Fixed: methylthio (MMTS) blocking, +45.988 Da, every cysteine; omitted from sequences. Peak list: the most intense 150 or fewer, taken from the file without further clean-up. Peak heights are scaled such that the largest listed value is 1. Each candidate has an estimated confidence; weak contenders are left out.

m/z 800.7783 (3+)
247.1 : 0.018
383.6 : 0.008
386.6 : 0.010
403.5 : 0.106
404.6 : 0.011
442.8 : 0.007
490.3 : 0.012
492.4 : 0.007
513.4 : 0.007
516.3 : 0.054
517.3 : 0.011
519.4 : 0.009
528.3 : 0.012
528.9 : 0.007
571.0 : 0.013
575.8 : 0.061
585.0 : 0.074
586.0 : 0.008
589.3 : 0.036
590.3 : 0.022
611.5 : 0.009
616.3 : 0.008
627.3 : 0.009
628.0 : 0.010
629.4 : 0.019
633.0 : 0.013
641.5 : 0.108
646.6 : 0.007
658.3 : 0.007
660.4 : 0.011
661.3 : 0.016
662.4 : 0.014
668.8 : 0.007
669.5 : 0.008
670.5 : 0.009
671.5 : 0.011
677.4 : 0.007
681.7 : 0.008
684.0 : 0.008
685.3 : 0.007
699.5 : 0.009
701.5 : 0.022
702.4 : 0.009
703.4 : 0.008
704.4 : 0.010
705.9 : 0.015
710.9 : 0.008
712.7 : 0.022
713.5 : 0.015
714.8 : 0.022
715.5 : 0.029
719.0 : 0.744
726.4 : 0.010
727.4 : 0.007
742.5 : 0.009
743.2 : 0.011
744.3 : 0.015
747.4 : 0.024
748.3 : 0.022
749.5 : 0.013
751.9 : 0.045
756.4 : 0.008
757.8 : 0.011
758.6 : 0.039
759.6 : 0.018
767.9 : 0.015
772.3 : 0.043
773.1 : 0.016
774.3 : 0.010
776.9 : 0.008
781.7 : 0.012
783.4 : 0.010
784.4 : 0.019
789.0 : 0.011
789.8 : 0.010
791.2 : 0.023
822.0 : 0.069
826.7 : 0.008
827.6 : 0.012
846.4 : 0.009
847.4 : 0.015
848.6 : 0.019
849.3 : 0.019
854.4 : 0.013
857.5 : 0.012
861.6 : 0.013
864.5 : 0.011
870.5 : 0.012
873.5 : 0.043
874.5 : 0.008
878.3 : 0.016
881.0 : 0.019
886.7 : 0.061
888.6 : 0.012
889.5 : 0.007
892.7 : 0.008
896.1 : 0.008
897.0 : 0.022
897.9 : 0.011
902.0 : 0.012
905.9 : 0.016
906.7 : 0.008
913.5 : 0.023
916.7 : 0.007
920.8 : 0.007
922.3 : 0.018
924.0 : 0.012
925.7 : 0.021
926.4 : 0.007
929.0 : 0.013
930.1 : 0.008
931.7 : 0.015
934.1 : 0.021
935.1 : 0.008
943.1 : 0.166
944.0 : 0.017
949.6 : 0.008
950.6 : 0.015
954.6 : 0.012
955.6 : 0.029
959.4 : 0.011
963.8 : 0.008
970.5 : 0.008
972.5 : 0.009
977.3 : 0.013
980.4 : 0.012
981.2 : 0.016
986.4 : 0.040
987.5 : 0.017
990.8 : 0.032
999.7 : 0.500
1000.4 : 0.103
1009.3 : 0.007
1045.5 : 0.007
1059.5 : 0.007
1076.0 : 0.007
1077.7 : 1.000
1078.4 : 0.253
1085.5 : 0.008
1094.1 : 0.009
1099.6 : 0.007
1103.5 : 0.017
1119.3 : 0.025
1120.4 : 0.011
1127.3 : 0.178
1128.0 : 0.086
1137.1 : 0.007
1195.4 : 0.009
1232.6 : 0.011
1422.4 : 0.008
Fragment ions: y(3) at 403.5, y(3) M+1 at 404.6, y(4) at 516.3, y(4) M+1 at 517.3, b(12)++ at 585.0, b(13)++ at 641.5, b(20)+++ at 719.0, y(6) at 758.6, y(6) M+1 at 759.6, b(16)++ at 822.0, b(17)++ at 886.7, b(18)-H2O++ at 934.1, b(18)++ at 943.1, y(8)-NH3 at 955.6, b(19)-H2O++ at 990.8, b(19)++ at 999.7, b(20)++ at 1077.7, b(21)++ at 1127.3
Call: GHPGIIPPNATLIFDVELLRVE
Certainty: very high, 99%
Modifications: none; Monoisotopic mass: 2399.3213 Da; Bonds covered: 8 of 21; From protein: peptidylprolyl isomerase (BEMITA_LOCUS6613, A0A9P0AAH7); Location: 87-108; Taxon: Bemisia tabaci; Residues whose order the peaks leave open: G1-L12, F14-V16

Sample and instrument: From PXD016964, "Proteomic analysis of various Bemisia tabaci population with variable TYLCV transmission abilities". Source organism: Bemisia tabaci. Enzyme used for proteolysis: trypsin. Instrument used: LTQ Orbitrap Velos. Fragments were measured at unit resolution, so match them within 0.5 m/z.